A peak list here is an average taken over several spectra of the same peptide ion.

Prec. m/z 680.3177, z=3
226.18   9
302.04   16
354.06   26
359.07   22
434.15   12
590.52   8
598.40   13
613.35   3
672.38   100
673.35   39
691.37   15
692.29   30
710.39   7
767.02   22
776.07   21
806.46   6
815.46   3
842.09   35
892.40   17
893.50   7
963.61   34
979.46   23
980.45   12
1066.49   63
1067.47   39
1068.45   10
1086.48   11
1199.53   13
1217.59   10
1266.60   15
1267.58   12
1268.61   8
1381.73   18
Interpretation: IDQDWDSISSSLEEMRK
Confidence: 0.99
Other candidates: none close
Modified residues: none | Theoretical neutral mass: 2037.9313 Da
Ion assignments: 1066.49 y_9, 1067.47 y_9 iso1, 842.09 y_14++, 963.61 y_16++, 692.29 y_5, 979.46 y_8, 1381.73 y_12, 892.40 y_7, 691.37 y_12++, 1266.60 y_11, 980.45 y_8 iso1, 434.15 y_3, 1267.58 y_11 iso1, 590.52 y_10++, 893.50 y_7 iso1

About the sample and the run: In terms of species, the sample is from Zea mays. Peptides were fragmented with HCD. The fragment scans are low resolution (about ±0.5 m/z).